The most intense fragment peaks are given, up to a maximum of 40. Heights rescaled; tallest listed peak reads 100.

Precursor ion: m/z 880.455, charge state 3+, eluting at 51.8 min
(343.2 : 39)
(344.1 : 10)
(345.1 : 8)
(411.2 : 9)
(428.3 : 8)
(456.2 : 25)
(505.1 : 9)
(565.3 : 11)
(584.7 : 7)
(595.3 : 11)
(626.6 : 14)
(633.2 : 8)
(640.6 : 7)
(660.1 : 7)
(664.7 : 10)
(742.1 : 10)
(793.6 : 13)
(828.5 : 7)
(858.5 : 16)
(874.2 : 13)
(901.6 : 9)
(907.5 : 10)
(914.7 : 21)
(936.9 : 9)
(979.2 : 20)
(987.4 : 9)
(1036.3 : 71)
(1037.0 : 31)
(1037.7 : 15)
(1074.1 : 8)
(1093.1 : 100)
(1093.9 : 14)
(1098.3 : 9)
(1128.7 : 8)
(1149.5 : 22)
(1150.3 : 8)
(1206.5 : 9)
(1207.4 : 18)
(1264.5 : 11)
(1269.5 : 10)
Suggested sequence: INDIINELESQLEPLREQSEAAK
Probability correct: 0.99
Calculated monoisotopic mass: 2638.3450 Da | Cleavages seen: 11 of 22 | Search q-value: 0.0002 | Residues the ladder does not order: I1-N2, L8-E9, S10-Q11, L12-E13, P14-E17, S19-K23
Fragment assignments: [(343.2, "b(3)"), (428.3, "a(4)"), (456.2, "b(4)"), (505.1, "y(5)"), (633.2, "y(6)"), (793.6, "y(14)++"), (907.5, "b(8)-H2O"), (914.7, "y(16)++"), (979.2, "y(17)++"), (1036.3, "y(18)++"), (1128.7, "y(10)"), (1149.5, "y(20)++"), (1206.5, "y(21)++"), (1269.5, "b(11)")]

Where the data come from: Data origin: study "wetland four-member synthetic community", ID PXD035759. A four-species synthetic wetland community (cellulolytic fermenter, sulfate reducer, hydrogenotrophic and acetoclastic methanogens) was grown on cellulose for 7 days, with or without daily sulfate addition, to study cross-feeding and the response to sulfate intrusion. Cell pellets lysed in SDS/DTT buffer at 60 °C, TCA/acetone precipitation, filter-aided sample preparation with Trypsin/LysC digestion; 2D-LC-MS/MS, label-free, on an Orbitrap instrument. Enzymatic digestion was performed using trypsin. Which instrument and fragmentation? LTQ Orbitrap Elite and HCD. The fragment scans are low resolution (about ±0.5 m/z).